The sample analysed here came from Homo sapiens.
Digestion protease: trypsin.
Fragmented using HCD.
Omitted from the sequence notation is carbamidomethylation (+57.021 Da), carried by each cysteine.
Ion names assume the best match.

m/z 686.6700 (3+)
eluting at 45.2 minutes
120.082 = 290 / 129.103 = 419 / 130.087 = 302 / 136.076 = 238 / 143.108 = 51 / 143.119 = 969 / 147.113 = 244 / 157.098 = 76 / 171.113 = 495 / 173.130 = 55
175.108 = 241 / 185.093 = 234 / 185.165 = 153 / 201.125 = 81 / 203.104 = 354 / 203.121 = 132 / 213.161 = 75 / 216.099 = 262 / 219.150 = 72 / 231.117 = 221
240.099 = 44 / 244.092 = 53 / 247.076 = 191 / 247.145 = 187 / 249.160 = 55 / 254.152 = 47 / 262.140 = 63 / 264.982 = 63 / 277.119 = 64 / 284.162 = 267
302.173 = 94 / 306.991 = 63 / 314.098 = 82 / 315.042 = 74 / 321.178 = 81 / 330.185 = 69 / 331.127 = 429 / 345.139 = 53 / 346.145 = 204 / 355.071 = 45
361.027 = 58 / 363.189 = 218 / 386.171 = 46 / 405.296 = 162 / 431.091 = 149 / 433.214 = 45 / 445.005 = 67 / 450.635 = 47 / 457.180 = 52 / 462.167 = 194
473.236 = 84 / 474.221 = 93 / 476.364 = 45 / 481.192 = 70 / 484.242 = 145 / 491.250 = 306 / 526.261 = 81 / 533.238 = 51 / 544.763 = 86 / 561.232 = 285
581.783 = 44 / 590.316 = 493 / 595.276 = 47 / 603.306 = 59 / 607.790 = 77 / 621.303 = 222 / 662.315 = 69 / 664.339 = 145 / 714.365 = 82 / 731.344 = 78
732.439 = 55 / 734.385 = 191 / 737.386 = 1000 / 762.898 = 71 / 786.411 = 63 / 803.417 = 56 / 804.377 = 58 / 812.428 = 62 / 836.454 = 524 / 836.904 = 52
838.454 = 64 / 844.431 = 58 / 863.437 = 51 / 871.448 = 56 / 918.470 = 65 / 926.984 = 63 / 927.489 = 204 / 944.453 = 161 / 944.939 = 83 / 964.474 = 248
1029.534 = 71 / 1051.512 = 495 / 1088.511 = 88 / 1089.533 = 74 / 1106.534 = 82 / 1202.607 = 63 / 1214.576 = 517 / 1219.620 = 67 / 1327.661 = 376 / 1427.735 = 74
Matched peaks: {"147.11": "y1 +K", "321.18": "y3 +SS", "484.24": "y4 +Y", "621.30": "y5 +H", "734.39": "y6 +I", "863.44": "y7 +E", "964.47": "y8 +T", "1051.51": "y9 +S", "526.26": "y9 2+", "1214.58": "y10 +Y", "607.79": "y10 2+", "1327.66": "y11 +I", "664.34": "y11 2+", "836.90": "y14 2+ +DMV", "944.45": "y16 2+ +SQ", "171.11": "b2 +AV", "731.34": "b7", "844.43": "b8 +I", "129.10": "y1-H2O", "130.09": "y1-NH3", "474.22": "y8-NH3 2+", "143.12": "a2", "331.13": "internal SQD", "346.15": "internal DMV", "462.17": "internal SQDM", "481.19": "internal YSTE", "136.08": "imm Y"}
Hits:
1. AVSQDMVIYSTEIHYSSK | very high, 99%
PTMs: none
Chemical formula: C90H140N22O31S
Share of listed intensity explained: 42%
Bond coverage: 12 of 17
Source protein: Placenta-specific protein 1 (PLAC1, Q9HBJ0)
Residues the ladder does not order: A1-V2, S3-Q4, D5-V7